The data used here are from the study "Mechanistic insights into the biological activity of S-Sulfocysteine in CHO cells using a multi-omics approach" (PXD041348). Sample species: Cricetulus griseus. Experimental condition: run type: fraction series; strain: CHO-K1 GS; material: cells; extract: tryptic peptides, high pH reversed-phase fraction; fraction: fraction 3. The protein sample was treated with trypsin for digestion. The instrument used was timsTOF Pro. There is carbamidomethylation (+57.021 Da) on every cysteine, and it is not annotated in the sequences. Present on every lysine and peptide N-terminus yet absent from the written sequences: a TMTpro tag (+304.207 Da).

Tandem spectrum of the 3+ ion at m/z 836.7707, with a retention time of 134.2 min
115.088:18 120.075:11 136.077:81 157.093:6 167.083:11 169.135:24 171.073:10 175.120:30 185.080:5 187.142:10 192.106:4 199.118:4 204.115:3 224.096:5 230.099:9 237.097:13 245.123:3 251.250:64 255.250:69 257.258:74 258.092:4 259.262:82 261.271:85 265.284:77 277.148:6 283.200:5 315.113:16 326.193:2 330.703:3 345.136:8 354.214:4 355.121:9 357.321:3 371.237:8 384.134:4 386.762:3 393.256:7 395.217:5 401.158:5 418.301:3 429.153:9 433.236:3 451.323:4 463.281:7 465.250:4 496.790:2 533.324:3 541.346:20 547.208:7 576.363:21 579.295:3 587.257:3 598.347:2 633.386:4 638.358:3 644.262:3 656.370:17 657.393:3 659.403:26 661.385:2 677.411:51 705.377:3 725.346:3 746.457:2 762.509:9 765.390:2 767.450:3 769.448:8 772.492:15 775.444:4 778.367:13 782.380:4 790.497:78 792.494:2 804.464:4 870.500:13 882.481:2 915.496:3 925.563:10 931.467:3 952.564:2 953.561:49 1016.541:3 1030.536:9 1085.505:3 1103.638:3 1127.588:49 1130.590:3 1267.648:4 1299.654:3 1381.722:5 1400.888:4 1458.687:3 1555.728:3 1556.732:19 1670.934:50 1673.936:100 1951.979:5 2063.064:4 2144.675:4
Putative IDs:
1. GTLTLYPCGNPCTIDGLPVR - near certain, 99%
PTMs: only the fixed ones; Monoisotopic mass: 2507.2837 Da; Precursor mass error: +2.6 ppm; Intensity explained: 37%; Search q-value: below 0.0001; Residues the ladder does not order: G1-T2, C8-G9, G16-L17, P18-V19
Assigned peaks: 175.12 is y1 | 371.24 is y3 | 541.35 is y5 | 656.37 is y6 | 769.45 is y7 | 870.50 is y8 | 1030.54 is y9 | 1127.59 is y10 | 1458.69 is y13 | 1555.73 is y14 | 778.37 is y14 2+ | 463.28 is b2 | 576.36 is b3 | 677.41 is b4 | 790.50 is b5 | 953.56 is b6 | 1267.65 is b9 | 1381.72 is b10 | 354.21 is y3-NH3 | 638.36 is y6-H2O | 659.40 is b4-H2O | 772.49 is b5-H2O | 925.56 is a6 | 315.11 is internal PCG | 429.15 is internal PCGN | 136.08 is imm(Y)